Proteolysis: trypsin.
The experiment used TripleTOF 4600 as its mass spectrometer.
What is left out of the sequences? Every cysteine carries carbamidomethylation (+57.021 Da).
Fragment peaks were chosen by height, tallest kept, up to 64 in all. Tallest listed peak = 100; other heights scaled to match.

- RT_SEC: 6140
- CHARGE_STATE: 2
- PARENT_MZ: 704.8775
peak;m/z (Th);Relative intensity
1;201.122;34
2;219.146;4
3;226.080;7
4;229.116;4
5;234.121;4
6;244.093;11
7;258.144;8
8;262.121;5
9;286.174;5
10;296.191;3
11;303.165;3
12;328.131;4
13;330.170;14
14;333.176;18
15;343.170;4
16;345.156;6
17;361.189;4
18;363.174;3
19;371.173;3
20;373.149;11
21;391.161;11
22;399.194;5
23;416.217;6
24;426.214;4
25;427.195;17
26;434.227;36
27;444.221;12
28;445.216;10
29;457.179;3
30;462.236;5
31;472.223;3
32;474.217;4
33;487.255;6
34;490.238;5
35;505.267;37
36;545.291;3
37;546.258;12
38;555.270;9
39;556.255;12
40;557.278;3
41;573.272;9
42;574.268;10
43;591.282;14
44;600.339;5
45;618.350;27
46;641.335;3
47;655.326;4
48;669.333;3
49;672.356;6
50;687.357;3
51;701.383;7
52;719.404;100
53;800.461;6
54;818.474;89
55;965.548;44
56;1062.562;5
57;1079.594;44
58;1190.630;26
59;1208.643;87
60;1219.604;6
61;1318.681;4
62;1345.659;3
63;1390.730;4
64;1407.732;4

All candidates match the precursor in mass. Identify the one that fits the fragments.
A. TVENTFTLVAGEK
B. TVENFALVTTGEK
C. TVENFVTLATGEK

C, i.e. TVENFVTLATGEK. The number of matched b and y ions is 5 for A, 8 for B and 11 for C.

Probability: 99%
Assigned peaks:
ion	m/z
y3 +GEK	333.176
y4 +T	434.227
y5 +A	505.267
y6 +L	618.350
y7 +T	719.404
y8 +V	818.474
y9 +F	965.548
y10 +N	1079.594
y11 +E	1208.643
b2 +TV	201.122
b3 +E	330.170
b4 +N	444.221
b5 +F	591.282
y2-H2O	258.144
y4-H2O	416.217
y5-H2O	487.255
y6-H2O	600.339
y7-H2O	701.383
y8-H2O	800.461
y10-NH3	1062.562
y11-H2O	1190.630
b4-NH3	427.195
b5-H2O	573.272
b5-NH3	574.268
b6-H2O	672.356
int. EN	244.093
int. NF	262.121
int. NFV	361.189
int. VENF	490.238